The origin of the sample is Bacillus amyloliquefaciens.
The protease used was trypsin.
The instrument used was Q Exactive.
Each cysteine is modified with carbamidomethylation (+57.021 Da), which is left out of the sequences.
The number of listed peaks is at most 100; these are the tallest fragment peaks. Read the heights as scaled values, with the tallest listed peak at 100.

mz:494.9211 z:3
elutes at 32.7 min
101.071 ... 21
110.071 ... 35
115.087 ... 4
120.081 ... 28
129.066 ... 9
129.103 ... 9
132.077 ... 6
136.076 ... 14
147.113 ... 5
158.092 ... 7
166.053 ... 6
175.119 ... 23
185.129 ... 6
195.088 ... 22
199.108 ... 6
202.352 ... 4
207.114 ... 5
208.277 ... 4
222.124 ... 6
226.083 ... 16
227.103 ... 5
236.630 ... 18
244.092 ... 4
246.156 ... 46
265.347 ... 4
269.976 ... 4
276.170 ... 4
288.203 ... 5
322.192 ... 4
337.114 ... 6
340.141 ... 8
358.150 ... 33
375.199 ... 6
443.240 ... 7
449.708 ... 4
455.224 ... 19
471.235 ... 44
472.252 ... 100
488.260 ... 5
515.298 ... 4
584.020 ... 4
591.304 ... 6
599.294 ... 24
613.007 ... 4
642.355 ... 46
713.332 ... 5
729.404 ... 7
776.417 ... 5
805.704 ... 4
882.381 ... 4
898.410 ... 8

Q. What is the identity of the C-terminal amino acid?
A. R, arginine.

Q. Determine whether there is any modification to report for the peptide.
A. Nope.

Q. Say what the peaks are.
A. 175.119 [y1]; 246.156 [y2]; 375.199 [y3]; 472.252 [y4]; 236.630 [y4²⁺]; 642.355 [y6]; 195.088 [b2]; 358.150 [b3]; 471.235 [b4]; 599.294 [b5]; 713.332 [b6]; 898.410 [b8]; 449.708 [b8²⁺]; 158.092 [y1-NH3]; 455.224 [y4-NH3]; 340.141 [b3-H2O]; 443.240 [a4]; 199.108 [internal-PE-CO]; 227.103 [internal-PE]; 101.071 [imm(Q)]; 110.071 [imm(H)]; 136.076 [imm(Y)]

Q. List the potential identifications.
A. HGYIQNQGLPEAR
Confidence in the match: almost certain

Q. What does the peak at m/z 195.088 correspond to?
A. The signal at m/z 195.088 corresponds to b2, namely the first 2 residues (HG), charge 1+.

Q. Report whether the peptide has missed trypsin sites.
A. Zero.

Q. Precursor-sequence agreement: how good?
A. The error is +2.7 ppm relative to the theoretical m/z of 494.9198.

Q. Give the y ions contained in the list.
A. y1, y2, y3, y4 and y6.